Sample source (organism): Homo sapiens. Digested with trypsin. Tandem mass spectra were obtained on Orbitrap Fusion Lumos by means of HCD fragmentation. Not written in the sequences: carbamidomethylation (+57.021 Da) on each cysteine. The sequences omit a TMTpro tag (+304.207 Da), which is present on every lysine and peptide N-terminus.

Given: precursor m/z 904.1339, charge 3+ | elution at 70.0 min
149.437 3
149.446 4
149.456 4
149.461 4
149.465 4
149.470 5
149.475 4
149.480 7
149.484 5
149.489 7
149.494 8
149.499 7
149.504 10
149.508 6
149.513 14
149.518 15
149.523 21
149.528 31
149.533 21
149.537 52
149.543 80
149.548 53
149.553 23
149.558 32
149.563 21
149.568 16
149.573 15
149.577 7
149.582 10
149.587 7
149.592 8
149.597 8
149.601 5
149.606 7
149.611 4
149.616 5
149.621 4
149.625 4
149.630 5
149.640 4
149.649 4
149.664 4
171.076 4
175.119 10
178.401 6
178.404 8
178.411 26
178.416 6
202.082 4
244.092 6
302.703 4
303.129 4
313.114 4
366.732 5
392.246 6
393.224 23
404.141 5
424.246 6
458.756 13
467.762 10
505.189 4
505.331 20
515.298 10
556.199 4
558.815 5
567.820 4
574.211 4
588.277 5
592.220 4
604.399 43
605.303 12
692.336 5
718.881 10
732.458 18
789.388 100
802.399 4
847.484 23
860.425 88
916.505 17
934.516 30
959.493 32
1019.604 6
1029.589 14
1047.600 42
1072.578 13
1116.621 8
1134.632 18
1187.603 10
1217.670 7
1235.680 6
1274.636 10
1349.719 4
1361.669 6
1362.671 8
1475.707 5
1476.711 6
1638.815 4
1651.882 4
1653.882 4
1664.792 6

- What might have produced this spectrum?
  SLVQDSLSTNSSDLVAPSPDAFR
Certainty: high
Alternatives: none close

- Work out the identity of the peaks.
  789.39 is y7; 860.43 is y8; 604.40 is b3; 1047.60 is b7; 959.49 is y9; 934.52 is b6; 847.48 is b5; 393.22 is y3; 505.33 is b2; 1134.63 is b8; 732.46 is b4; 916.51 is b6-H2O; 1029.59 is b7-H2O; 1072.58 is y10; 605.30 is y5; 1274.64 is y12; 175.12 is y1; 1187.60 is y11; 1362.67 is y13 iso1; 1116.62 is b8-H2O; 1217.67 is b9-H2O; 392.25 is b1; 1019.60 is a7; 1476.71 is y14 iso1; 1361.67 is y13; 1235.68 is b9; 244.09 is internal QD; 1475.71 is y14; 404.14 is internal NSSD; 692.34 is y6; 588.28 is y5-NH3; 202.08 is internal NS; 1638.82 is b13; 1349.72 is b10; 303.13 is internal STN

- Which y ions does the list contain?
  y1, y3, y5, y6, y7, y8, y9, y10, y11, y12, y13 and y14.

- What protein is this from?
  TP53-binding protein 1 (TP53BP1, Q12888), residues 349 to 371.

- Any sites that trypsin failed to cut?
  Missed sites: 0.